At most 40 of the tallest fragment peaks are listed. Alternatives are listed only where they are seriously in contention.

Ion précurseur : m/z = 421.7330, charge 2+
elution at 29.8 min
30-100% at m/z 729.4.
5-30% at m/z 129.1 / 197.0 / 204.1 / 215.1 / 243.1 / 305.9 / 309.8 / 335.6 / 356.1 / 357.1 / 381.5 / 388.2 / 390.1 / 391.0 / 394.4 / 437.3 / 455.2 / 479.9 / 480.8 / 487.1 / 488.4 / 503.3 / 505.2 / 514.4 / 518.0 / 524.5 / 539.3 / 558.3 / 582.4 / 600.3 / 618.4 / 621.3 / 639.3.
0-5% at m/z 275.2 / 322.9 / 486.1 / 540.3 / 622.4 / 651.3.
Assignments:
mz,ion
129.1,y1-H2O
215.1,a2
243.1,b2
356.1,b3
487.1,y4
600.3,y5
729.4,y6
Sequences that fit:
#1 LELQDPK - 35%
#2 LENELPK - 25%
#3 another sequence or form - 40%
More than one sequence is compatible with the scan.
Neutral mass: 841.451 Da

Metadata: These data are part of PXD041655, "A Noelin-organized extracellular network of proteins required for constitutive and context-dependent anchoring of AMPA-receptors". The study's record names Mus musculus and Rattus norvegicus. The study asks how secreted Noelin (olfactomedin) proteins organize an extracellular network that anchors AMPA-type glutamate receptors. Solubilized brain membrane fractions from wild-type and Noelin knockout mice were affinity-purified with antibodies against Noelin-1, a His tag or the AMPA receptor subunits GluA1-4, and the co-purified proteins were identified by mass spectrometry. Experimental condition: method: Orbitrap Elite, nanoLC-MS/MS, CID top-10, positive; genotype: wild type; treatment: affinity purification with anti-GluA1-4 antibody mix. Digestion of the proteins employed trypsin. MS2 fragmentation method: CID. MS2 resolution: low (0.5 m/z tolerance).